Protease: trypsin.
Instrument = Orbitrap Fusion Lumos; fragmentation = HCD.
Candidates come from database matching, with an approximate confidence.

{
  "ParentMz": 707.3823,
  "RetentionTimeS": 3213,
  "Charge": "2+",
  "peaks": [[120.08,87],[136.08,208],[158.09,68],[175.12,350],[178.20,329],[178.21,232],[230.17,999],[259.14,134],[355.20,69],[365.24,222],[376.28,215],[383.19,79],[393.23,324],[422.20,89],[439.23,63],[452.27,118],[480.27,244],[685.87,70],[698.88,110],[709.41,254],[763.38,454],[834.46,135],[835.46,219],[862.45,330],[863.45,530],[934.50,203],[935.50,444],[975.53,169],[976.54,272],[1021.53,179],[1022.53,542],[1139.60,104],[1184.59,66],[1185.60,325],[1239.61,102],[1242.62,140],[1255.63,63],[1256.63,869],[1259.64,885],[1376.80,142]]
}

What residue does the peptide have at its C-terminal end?
Arginine, R.

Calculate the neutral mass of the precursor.
With 1.00728 as the proton mass, (m/z − 1.00728) × 2 = 1412.750 Da.

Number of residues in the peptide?
10 residues long.

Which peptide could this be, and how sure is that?
(tmt)-YSPEGVLYTR, secure

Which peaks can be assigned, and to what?
230.17 [intact tag], 763.38 [b_5], 175.12 [y_1], 862.45 [b_6], 393.23 [b_1], 480.27 [b_2], 365.24 [a_1], 136.08 [immonium Y], 934.50 [y_8], 1021.53 [y_9], 975.53 [b_7], 834.46 [a_6], 259.14 [y_2-NH3], 452.27 [a_2], 422.20 [y_3-NH3], 383.19 [PEGV internal], 158.09 [y_1-NH3], 439.23 [y_3]

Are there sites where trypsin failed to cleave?
The peptide contains none.

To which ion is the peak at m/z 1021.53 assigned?
Identity of m/z 1021.53: y_9 - the last 9 residues (SPEGVLYTR), charge 1+.

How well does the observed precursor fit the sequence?
Taking 707.3824 as the calculated m/z, the error equals -0.2 ppm.